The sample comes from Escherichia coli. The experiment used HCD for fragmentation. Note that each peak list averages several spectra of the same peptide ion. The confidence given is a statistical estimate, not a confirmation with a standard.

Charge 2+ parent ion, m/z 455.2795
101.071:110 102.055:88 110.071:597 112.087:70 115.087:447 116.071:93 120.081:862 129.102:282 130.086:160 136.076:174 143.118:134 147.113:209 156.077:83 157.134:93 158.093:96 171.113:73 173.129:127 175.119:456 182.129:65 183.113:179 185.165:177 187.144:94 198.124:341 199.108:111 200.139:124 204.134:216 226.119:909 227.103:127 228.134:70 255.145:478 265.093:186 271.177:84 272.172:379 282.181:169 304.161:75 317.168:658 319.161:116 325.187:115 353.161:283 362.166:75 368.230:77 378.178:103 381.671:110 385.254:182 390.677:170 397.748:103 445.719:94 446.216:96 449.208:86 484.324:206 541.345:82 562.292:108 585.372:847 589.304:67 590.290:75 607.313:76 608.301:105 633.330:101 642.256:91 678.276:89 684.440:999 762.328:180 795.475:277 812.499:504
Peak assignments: 175.119 = y1+, 272.172 = y2+, 385.254 = y3+, 484.324 = y4+, 585.372 = y5+, 684.440 = y6+, 812.499 = y7+, 226.119 = b2+, 325.187 = b3+, 158.093 = y1-NH3+, 255.145 = y2-NH3+, 368.230 = y3-NH3+, 795.475 = y7-NH3+, 397.748 = y7-H2O++, 198.124 = a2+, 200.139 = QV-CO internal, 228.134 = QV internal, 101.071 = immonium Q, 112.087 = immonium R-NH3
Suggested sequence: PQVTVIPR
Est. probability: 99%
Modified residues: none
Monoisotopic mass: 908.5444 Da
Intensity explained: 45%
Bonds covered: 7 of 7
Protein match: Poly(A) polymerase I (pcnB, P0ABF1)
Protein positions: 27-34
Organism: Escherichia coli